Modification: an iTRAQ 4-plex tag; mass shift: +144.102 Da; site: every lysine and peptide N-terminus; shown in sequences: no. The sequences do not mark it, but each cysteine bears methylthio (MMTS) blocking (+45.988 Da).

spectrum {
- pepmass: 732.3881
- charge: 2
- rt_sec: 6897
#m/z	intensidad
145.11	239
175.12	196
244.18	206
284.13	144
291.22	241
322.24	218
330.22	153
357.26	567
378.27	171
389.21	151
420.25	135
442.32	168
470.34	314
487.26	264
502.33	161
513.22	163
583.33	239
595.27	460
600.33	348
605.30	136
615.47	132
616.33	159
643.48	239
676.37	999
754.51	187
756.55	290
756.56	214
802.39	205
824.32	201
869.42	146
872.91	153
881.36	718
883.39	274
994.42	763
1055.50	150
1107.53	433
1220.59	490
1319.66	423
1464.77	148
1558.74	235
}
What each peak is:
- b(1), 244.18
- b(2), 357.26
- b(3), 470.34
- y(5), 595.27
- b(7), 754.51
- y(8), 824.32
- y(9), 881.36
- y(10), 994.42
- y(11), 1107.53
- y(12), 1220.59
Likeliest peptide: VLIIGGGDCGTLR
Confidence in the match: secure
Next best: n/a
Modified residues: only the fixed ones
Mass error: -9.7 ppm
Explained intensity: 39%
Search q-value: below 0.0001
Protein match: Polyamine aminopropyltransferase (speE, A0A2W1K744)
Protein positions: 82-94
Organism: Acidithiobacillus ferrooxidans
Stretches of unproven order: C9-R13

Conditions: Sampled organism(s): Acidithiobacillus ferrooxidans ATCC 53993. Protein digestion was performed with trypsin. Data were collected on TripleTOF 5600.